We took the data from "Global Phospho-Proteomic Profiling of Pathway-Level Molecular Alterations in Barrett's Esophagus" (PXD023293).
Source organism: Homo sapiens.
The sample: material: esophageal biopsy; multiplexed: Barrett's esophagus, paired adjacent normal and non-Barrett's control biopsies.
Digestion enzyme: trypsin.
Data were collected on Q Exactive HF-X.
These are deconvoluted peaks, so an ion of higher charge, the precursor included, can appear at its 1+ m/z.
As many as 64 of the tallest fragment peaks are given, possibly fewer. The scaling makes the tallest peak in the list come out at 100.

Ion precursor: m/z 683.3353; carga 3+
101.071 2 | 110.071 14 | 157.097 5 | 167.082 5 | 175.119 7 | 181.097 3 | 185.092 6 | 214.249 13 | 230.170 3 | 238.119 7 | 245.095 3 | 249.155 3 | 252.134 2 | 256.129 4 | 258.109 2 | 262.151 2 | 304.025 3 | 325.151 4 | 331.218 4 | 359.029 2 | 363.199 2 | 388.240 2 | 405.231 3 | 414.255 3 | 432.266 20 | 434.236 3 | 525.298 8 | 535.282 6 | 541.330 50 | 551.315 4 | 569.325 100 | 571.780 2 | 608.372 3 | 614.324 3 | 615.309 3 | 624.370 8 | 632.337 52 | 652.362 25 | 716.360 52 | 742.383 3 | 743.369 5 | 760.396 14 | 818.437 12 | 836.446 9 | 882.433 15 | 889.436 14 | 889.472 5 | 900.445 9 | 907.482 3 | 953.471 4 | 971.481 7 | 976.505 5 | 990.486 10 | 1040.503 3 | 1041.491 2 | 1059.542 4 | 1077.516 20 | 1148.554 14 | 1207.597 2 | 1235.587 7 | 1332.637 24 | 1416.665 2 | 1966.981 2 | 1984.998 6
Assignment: (+229.16)-TTHM(+15.99)PSASTEQPTATSR
Probability: 99%
Runners-up: none in contention
Theoretical neutral mass: 2046.9843 Da | Mass error: -0.1 ppm | From protein: Mucin-5AC (MUC5AC, P98088) | Measured neutral mass: 2046.984 Da | Cleavage: one end was not made by the enzyme | Residues the ladder does not order: none
Annotated peaks:
101.071 2 immonium Q | 110.071 14 immonium H | 157.097 5 int. PS-CO | 167.082 5 int. PS-H2O | 175.119 7 y1 | 181.097 3 n/a | 185.092 6 int. PS | 214.249 13 n/a | 230.170 3 tag ion | 238.119 7 int. PSA-H2O | 245.095 3 int. M(+15.99)P | 249.155 3 n/a | 252.134 2 n/a | 256.129 4 int. PSA | 258.109 2 int. EQ | 262.151 2 y2 | 304.025 3 n/a | 325.151 4 n/a | 331.218 4 b1 | 359.029 2 n/a | 363.199 2 y3 | 388.240 2 n/a | 405.231 3 n/a | 414.255 3 b2-H2O | 432.266 20 b2 | 434.236 3 y4 | 525.298 8 n/a | 535.282 6 y5 | 541.330 50 a3 | 551.315 4 b3-H2O | 569.325 100 b3 | 571.780 2 n/a | 608.372 3 n/a | 614.324 3 y6-H2O | 615.309 3 y6-NH3 | 624.370 8 n/a | 632.337 52 y6 | 652.362 25 b4-CH4SO | 716.360 52 b4 | 742.383 3 y7-H2O | 743.369 5 y7-NH3 | 760.396 14 y7 | 818.437 12 n/a | 836.446 9 b6-CH4SO | 882.433 15 b6-H2O | 889.436 14 y8 | 889.472 5 n/a | 900.445 9 b6 | 907.482 3 b7-CH4SO | 953.471 4 b7-H2O | 971.481 7 b7 | 976.505 5 n/a | 990.486 10 y9 | 1040.503 3 b8-H2O | 1041.491 2 n/a | 1059.542 4 n/a | 1077.516 20 y10 | 1148.554 14 y11 | 1207.597 2 n/a | 1235.587 7 y12 | 1332.637 24 y13 | 1416.665 2 b11 | 1966.981 2 n/a | 1984.998 6 n/a